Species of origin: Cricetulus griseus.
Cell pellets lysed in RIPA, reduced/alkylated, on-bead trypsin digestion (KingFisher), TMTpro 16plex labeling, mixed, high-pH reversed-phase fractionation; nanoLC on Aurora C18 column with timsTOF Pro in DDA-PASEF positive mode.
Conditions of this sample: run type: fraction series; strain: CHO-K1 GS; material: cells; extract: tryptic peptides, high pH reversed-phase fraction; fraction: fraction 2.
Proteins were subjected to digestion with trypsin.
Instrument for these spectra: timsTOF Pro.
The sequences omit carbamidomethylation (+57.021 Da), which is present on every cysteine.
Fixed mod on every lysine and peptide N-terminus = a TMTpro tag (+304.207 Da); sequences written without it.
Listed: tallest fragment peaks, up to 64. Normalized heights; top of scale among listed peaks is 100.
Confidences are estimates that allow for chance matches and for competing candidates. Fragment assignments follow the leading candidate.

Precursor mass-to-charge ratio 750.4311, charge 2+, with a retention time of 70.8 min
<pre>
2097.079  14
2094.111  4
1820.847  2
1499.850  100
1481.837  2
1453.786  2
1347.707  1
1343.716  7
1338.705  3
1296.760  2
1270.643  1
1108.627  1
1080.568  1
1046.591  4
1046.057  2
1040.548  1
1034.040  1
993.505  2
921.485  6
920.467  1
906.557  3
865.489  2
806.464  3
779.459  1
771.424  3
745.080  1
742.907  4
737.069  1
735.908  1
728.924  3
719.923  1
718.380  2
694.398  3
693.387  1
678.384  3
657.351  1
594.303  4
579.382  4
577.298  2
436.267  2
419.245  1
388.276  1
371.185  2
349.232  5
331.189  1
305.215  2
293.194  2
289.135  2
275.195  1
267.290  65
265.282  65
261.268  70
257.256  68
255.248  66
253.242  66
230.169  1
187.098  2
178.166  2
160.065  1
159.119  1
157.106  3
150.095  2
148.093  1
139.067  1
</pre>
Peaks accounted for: y(2) +QK = 579.382 | y(3) +D = 694.398 | y(5) +VI = 906.557 | y(7) +SD = 1108.627 | b(3) +SSD = 594.303 | b(4) +V = 693.387 | b(5) +I = 806.464 | b(6) +D = 921.485 | cleaved tag = 305.215
Peptide call: SSDVIDQK [40%] or another sequence or form [60%]
Neutral mass: 1498.848 Da